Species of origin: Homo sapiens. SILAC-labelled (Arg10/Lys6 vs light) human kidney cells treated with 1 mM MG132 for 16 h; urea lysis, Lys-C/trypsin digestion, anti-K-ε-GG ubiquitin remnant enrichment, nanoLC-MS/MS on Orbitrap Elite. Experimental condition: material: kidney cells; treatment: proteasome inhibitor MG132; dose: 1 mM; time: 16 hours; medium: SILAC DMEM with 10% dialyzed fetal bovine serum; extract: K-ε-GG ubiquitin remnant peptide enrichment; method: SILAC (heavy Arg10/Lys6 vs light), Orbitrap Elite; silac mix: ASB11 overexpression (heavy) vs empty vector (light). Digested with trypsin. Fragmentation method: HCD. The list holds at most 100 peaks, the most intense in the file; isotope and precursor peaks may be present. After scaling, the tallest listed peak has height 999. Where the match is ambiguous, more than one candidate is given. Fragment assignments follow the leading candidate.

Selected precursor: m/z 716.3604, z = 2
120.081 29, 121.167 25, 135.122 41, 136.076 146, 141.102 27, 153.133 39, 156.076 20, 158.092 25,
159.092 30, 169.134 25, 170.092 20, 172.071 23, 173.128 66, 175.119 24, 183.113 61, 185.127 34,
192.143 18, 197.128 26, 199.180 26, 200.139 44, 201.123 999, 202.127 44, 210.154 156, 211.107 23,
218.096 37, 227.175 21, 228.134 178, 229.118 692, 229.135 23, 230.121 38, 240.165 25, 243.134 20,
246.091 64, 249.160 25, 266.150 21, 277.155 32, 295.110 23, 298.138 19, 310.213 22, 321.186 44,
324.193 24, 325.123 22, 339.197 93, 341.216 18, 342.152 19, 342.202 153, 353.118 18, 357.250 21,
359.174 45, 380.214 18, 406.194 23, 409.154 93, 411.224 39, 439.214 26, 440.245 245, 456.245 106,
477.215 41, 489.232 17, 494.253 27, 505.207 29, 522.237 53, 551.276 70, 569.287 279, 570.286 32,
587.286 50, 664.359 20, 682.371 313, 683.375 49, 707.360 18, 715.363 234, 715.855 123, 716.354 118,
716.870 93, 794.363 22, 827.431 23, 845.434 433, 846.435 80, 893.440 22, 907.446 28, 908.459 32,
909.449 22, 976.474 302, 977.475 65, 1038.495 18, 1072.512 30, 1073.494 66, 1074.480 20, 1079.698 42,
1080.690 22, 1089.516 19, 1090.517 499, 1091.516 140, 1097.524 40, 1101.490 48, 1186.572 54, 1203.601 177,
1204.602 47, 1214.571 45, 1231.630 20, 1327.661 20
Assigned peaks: {"153.13": "y1 +K(+6.02)", "210.15": "y2 +G", "339.20": "y3 +E", "440.25": "y4 +T", "569.29": "y5 +E", "682.37": "y6 +I", "845.43": "y7 +Y", "976.47": "y8 +M", "1090.52": "y9 +N", "1203.60": "y10 +L", "229.12": "b2 +DL", "342.20": "b3 +L", "456.25": "b4 +N", "587.29": "b5 +M", "135.12": "y1-H2O", "192.14": "y2-H2O", "321.19": "y3-H2O", "551.28": "y5-H2O", "664.36": "y6-H2O", "827.43": "y7-H2O", "1072.51": "y9-H2O", "1073.49": "y9-NH3", "1186.57": "y10-NH3", "211.11": "b2-H2O", "324.19": "b3-H2O", "439.21": "b4-NH3", "201.12": "a2", "707.36": "precursor-H2O++", "716.35": "precursor++", "199.18": "internal-LL-CO", "200.14": "internal-LN-CO", "218.10": "internal-NM-CO", "227.18": "internal-LL", "228.13": "internal-LN", "243.13": "internal-IE", "246.09": "internal-NM", "249.16": "internal-YI-CO", "277.16": "internal-YI", "295.11": "internal-MY", "341.22": "internal-LLN", "359.17": "internal-LNM", "406.19": "internal-YIE", "409.15": "internal-NMY", "522.24": "internal-LNMY", "136.08": "immonium Y", "202.13": "a2 M+1", "229.14": "internal-LN M+1", "230.12": "b2 M+1", "570.29": "y5 M+1", "683.38": "y6 M+1", "846.44": "y7 M+1", "977.48": "y8 M+1", "1074.48": "y9-NH3 M+1", "1091.52": "y9 M+1", "1204.60": "y10 M+1"}
Top hit: DLLNMYIETEGK(+6.02)
Est. probability: 99%
Close rivals: -
Chemical formula: C56[13C]6H100N14O22S
Monoisotopic mass: 1430.7059 Da
Precursor error: +0.3 ppm
Explained intensity: 80%
Bonds covered: 10 of 11
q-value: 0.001
Organism: Homo sapiens
Order not fixed by the main ion series: D1-L2